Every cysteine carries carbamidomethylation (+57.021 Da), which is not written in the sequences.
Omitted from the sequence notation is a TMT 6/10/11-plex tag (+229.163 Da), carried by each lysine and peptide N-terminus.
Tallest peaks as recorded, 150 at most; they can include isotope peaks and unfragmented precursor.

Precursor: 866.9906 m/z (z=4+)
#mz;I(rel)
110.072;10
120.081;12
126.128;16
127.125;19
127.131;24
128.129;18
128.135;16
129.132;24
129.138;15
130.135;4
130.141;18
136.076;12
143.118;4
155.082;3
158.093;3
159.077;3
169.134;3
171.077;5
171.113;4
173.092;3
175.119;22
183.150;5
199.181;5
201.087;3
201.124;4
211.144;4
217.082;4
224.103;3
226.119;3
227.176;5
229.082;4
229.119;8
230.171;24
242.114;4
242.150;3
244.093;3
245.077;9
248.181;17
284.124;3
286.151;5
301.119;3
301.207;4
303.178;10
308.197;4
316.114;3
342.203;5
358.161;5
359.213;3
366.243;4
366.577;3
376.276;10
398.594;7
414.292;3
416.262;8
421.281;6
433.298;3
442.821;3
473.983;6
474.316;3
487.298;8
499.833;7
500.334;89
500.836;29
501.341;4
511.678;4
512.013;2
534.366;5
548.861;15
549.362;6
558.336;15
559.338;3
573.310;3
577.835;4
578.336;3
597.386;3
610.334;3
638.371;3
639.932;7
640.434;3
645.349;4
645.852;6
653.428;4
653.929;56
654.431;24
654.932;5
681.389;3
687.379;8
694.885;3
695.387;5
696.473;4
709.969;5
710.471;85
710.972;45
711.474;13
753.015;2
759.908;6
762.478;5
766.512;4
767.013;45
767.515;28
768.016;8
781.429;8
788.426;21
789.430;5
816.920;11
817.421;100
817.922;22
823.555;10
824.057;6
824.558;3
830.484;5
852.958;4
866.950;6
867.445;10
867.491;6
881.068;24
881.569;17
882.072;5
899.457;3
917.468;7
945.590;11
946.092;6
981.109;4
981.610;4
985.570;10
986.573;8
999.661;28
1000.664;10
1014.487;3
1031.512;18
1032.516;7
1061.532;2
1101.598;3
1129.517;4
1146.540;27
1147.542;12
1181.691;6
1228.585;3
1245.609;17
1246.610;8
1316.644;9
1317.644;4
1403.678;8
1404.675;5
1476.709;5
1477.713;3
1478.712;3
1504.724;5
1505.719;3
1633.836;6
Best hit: AILKDPPILILDEATSAVDNETEAAIQR
Confidence: confident, 99%
Error: +4.4 ppm
Backbone bonds with an ion: 26 of 27
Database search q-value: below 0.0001
Measured neutral mass: 3463.933 Da
Residues whose order the peaks leave open: L3-K4
Assigned peaks:
126.128,tag reporter
127.125,tag reporter
127.131,tag reporter
128.129,tag reporter
128.135,tag reporter
129.132,tag reporter
129.138,tag reporter
130.135,tag reporter
130.141,tag reporter
143.118,internal AV-CO
155.082,internal AT-H2O
158.093,y1-NH3
159.077,internal SA
171.113,internal AV
173.092,internal AT
175.119,y1
183.150,internal PI-CO
199.181,internal IL-CO
201.087,internal EA
201.124,internal LD-CO
211.144,internal PI
217.082,internal DE-CO
227.176,internal IL
229.119,internal LD
230.171,tag ion
242.150,internal IQ
244.093,internal NE
245.077,internal DE
286.151,y2-NH3
301.207,b1
303.178,y2
308.197,internal PPI
316.114,internal DEA
342.203,internal ILD
358.161,internal LDE
414.292,b2
416.262,y3
421.281,internal PPIL
442.821,b4++
487.298,y4
500.334,b5++
500.836,b5++ iso1
501.341,b5++ iso2
534.366,internal PPILI
548.861,b6++
549.362,b6++ iso1
558.336,y5
559.338,y5 iso1
597.386,b7++
653.929,b8++
654.431,b8++ iso1
654.932,b8++ iso2
687.379,y6
710.471,b9++
710.972,b9++ iso1
711.474,b9++ iso2
767.013,b10++
767.515,b10++ iso1
768.016,b10++ iso2
788.426,y7
789.430,y7 iso1
823.555,b11++
824.057,b11++ iso1
824.558,b11++ iso2
881.068,b12++
881.569,b12++ iso1
882.072,b12++ iso2
899.457,y8-H2O
917.468,y8
945.590,b13++
946.092,b13++ iso1
981.109,b14++
981.610,b14++ iso1
999.661,b5
1000.664,b5 iso1
1014.487,y9-NH3
1031.512,y9
1032.516,y9 iso1
1129.517,y10-NH3
1146.540,y10
1147.542,y10 iso1
1228.585,y11-NH3
1245.609,y11
1246.610,y11 iso1
1316.644,y12
1317.644,y12 iso1
1403.678,y13
1404.675,y13 iso1
1504.724,y14
1505.719,y14 iso1

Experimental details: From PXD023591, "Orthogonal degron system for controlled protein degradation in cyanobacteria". In terms of species, the sample is from Synechococcus elongatus PCC 7942 = FACHB-805. The protease used was trypsin.